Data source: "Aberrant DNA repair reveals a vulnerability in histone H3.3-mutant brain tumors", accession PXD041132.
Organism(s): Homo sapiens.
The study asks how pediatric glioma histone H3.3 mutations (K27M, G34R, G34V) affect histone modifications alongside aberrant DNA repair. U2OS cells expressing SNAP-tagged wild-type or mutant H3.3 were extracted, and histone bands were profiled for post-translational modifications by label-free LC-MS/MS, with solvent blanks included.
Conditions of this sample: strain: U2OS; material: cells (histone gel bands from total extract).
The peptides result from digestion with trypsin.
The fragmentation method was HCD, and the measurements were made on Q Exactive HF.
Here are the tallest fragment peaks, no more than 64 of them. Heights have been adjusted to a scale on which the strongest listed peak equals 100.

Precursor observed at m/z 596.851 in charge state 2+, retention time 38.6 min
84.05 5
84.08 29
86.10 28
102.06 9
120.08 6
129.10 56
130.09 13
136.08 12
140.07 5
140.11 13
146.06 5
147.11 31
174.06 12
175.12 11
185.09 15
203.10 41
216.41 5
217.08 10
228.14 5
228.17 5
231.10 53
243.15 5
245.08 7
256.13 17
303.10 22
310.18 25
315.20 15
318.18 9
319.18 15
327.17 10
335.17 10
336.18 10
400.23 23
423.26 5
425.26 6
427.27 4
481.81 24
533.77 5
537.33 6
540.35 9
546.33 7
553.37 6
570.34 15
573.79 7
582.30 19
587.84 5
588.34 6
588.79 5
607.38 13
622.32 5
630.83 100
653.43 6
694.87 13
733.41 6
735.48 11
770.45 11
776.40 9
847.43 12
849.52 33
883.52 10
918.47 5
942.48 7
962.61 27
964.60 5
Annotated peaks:
147.11  y1 +K
310.18  y2 +Y
423.26  y3 +I
607.38  y4 +K[+56.0262]
735.48  y5 +K
849.52  y6 +N
425.26  y6^2
962.61  y7 +I
481.81  y7^2
546.33  y8^2 +E
231.10  b2 +TE
770.45  b6
883.52  b7 +I
129.10  y1-18
130.09  y1-17
537.33  y8-18^2
203.10  a2
587.84  parent-18^2
588.34  parent-17^2
427.27  internal NKK[+56.0262]
540.35  internal INKK[+56.0262]
84.05  immonium E-18
84.08  immonium K-17
86.10  immonium L/I
102.06  immonium E
136.08  immonium Y
Best match: TEINKK[+56.0262]IYK (prob. 0.90)
Modified residues: propionylation on K6 | Formula: C55H93N13O16 | Monoisotopic mass: 1191.6863 Da | Explained intensity: 51% | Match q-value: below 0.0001 | Protein match: Large ribosomal subunit protein uL3 (RPL3, P39023) | Protein positions: 278-286 | Residues whose order the peaks leave open: none